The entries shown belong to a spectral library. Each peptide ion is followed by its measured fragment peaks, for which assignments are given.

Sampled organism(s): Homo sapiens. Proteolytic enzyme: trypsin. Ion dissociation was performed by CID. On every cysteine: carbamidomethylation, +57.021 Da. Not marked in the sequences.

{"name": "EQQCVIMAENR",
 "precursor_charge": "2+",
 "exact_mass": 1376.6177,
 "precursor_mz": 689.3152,
 "mz_array": [70.064,129.065,147.078,175.119,222.086,222.097,223.067,223.077,240.098,241.081,255.041,258.104,289.162,289.174,308.843,314.308,317.297,351.130,368.157,385.181,385.194,401.177,420.150,437.181,463.071,489.238,489.247,489.252,499.202,511.054,521.655,528.182,536.251,547.199,559.697,560.768,583.234,604.261,610.223,610.242,620.271,620.286,621.306,625.788,627.248,628.235,641.130,645.254,672.789,680.798,733.349,733.364,733.376,733.388,735.360,768.388,832.438,833.453,879.169,992.461,992.479,1120.516,1120.530,1122.513],
 "intensity_array": [12,16,12,17,35,13,21,9,23,15,8,10,14,8,11,25,8,15,31,28,11,11,10,25,11,22,22,10,10,7,19,17,21,11,9,11,10,17,17,11,26,34,8,21,12,9,28,20,8,8,7,100,25,17,8,14,33,8,8,30,7,29,11,11],
 "annotation": ["","","","y1","","","","","b2-H2O","b2-NH3","","b2","y2","","","","","","b3-H2O","","","y3-NH3","","","","y4","","","","","","b4-H2O","","","","y9(2+)","","","","","","y5","","","b5-H2O","b5-NH3","","b5","","precursor-NH3(2+)","","y6","","","","","y7","","","y8","","","y9",""]}
Chance of being right: 0.99